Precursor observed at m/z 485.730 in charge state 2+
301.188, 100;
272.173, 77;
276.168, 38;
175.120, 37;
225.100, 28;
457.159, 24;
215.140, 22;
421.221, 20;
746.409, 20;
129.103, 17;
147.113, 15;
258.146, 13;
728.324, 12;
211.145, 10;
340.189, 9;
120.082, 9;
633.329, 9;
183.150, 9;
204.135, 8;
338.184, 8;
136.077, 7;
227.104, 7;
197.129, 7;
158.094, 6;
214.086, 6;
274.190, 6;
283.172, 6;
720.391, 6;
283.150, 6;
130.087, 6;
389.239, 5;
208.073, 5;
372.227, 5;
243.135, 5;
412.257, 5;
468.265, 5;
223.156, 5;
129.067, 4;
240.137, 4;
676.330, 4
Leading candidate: EIPEDDPR (probable)
Elemental formula: C40H63N11O17
Calculated monoisotopic mass: 969.4403 Da
Explained intensity: 32%
Backbone bonds with an ion: 4 of 7
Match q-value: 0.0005
Neutral mass: 969.445 Da
Peak labels: {"175.120": "y1", "272.173": "y2", "728.324": "y6", "243.135": "b2", "340.189": "b3", "158.094": "y1-NH3", "215.140": "a2", "457.159": "internal PEDD"}

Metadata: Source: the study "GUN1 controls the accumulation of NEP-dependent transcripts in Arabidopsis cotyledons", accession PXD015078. The material is from Arabidopsis thaliana. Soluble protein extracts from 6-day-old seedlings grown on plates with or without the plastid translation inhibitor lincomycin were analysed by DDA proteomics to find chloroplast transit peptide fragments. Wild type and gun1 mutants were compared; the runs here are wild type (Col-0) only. Enzymatic digestion was performed using trypsin. What were the spectra measured on? Q Exactive.